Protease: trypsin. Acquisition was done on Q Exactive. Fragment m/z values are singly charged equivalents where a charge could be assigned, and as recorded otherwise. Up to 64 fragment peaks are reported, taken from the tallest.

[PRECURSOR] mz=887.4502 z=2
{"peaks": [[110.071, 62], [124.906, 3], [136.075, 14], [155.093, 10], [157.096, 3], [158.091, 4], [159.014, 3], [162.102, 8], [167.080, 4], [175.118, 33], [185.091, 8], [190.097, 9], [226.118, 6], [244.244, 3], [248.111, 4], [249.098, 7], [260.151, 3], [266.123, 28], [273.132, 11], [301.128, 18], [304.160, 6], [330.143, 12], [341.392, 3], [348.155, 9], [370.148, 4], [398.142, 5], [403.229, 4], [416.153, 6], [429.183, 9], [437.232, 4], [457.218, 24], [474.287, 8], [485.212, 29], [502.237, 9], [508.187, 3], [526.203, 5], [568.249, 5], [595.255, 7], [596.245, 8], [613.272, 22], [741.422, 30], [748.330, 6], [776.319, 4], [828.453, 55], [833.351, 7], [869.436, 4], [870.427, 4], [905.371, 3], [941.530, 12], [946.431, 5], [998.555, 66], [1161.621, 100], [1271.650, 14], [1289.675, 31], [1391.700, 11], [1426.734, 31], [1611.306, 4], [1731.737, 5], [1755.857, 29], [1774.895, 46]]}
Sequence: PSYHQYGISPQLVER, secure, 99%
Modified residues: none | Elemental formula: C80H120N22O24 | Precursor error: +0.7 ppm | Explained intensity: 74% | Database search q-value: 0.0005 | Measured neutral mass: 1772.886 Da | Residues whose order the peaks leave open: P1-S2, P10-L12
Fragment ions: y1 175.12 | y2 304.16 | y3 403.23 | y6 741.42 | y7 828.45 | y8 941.53 | y9 998.56 | y10 1161.62 | y11 1289.68 | y12 1426.73 | b2 185.09 | b3 348.16 | b4 485.21 | b5 613.27 | b7 833.35 | b8 946.43 | y1-NH3 158.09 | b2-H2O 167.08 | b3-H2O 330.14 | b5-H2O 595.26 | b5-NH3 596.25 | a2 157.10 | a4 457.22 | int(PQ) 226.12 | int(HQ) 266.12 | int(YH-CO) 273.13 | int(YH) 301.13 | int(YHQ) 429.18 | imm. H 110.07 | imm. Y 136.08